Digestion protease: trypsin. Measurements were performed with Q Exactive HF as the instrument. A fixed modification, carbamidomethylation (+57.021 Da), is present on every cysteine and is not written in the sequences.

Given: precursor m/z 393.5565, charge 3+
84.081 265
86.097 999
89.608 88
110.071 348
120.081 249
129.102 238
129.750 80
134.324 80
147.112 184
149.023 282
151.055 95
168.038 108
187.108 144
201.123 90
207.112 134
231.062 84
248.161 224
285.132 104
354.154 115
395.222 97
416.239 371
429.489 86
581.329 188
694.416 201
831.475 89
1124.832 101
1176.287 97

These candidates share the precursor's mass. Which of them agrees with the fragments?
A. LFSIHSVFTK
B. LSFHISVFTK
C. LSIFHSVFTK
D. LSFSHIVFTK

Option B: LSFHISVFTK.

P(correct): 99%
Annotated peaks: 86.097 (immonium L/I), 416.239 (y7(2+)), 110.071 (immonium H), 84.081 (immonium K-NH3), 120.081 (immonium F), 129.102 (y1-H2O), 248.161 (y2), 694.416 (y6), 581.329 (y5), 147.112 (y1), 187.108 (internal-SV), 285.132 (internal-FH), 395.222 (y3), 201.123 (b2), 831.475 (y7)